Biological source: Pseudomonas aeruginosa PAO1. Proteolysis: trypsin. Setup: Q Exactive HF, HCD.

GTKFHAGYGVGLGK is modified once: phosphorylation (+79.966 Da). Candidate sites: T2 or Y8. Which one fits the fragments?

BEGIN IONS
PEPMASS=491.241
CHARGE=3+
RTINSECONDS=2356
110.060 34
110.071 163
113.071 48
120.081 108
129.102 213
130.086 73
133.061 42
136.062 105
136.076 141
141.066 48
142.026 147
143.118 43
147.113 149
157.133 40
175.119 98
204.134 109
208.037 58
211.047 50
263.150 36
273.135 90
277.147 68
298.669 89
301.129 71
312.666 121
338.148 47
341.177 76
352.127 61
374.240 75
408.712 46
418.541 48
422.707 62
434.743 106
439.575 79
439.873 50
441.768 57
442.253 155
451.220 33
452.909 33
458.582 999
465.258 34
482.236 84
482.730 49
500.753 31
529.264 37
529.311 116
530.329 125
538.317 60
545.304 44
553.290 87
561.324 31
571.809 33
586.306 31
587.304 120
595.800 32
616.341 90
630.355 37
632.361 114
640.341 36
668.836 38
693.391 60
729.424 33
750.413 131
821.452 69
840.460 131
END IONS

Compatible with y(7)+ at 693.391, y(8)+ at 750.413 and y(9)+ at 821.452: T2. Not compatible: Y8. Answer: T2 (GT[Phospho]KFHAGYGVGLGK).

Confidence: 99%
Peaks accounted for:
147.113 → y(1)+ +K
204.134 → y(2)+ +G
374.240 → y(4)+ +GL
530.329 → y(6)+ +GV
693.391 → y(7)+ +Y
750.413 → y(8)+ +G
821.452 → y(9)+ +A
553.290 → y(11)++ +FH
129.102 → y(1)-H2O+
130.086 → y(1)-NH3+
141.066 → b(2)-H3PO4+
277.147 → b(5)-H3PO4++
312.666 → b(6)-H3PO4++
341.177 → b(7)-H3PO4++
422.707 → b(8)-H3PO4++
451.220 → b(9)-H3PO4++
500.753 → b(10)-H3PO4++
529.264 → b(11)-H3PO4++
211.047 → a(2)+
458.582 → precursor-H3PO4+++
110.071 → immonium H
120.081 → immonium F
136.076 → immonium Y